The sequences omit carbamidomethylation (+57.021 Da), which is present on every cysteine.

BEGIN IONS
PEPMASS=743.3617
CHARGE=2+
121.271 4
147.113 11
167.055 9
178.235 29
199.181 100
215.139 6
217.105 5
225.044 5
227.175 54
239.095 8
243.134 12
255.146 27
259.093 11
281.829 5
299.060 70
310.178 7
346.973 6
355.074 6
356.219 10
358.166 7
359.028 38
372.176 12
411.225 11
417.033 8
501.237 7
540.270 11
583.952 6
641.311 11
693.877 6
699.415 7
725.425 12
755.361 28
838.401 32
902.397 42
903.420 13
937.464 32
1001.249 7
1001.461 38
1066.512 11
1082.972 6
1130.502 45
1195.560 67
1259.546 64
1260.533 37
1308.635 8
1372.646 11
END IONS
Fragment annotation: {"y_1": 147.113, "y_2": 310.178, "y_3": 411.225, "y_4": 540.270, "y_5": 641.311, "y_6": 755.361, "y_7": 902.397, "y_8": 1001.461, "y_8++": 501.237, "y_9": 1130.502, "y_10": 1259.546, "y_11": 1372.646, "b_2": 227.175, "b_3": 356.219, "y_7-CH4SO": 838.401, "y_8-CH4SO": 937.464, "y_9-CH4SO": 1066.512, "y_11-CH4SO": 1308.635, "a_2": 199.181, "int LE-CO": 215.139, "int LE": 243.134, "int EE": 259.093, "int LEE": 372.176}
Best candidate: ILEEVM[Oxidation]NTETYK - near certain
Mods: oxidation on M6
Molecular formula: C64H104N14O24S
Calculated monoisotopic mass: 1484.7069 Da
Mass error: +1.3 ppm
Share of listed intensity explained: 60%
Backbone bonds with an ion: 11 of 11
Measured neutral mass: 1484.709 Da

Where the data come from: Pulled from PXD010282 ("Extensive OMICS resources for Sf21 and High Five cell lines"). Organisms in this study: Spodoptera frugiperda and Trichoplusia ni. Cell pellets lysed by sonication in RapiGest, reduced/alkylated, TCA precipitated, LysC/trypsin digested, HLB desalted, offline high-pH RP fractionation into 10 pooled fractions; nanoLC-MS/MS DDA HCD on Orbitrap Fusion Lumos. Sample details: strain: High Five; material: cells; extract: tryptic peptides, high pH reversed-phase prefractionated; method: MaxQuant Andromeda peak list, HCD FTMS. Proteins were subjected to digestion with trypsin. Where isotope peaks gave a fragment's charge, it was converted to its singly charged m/z.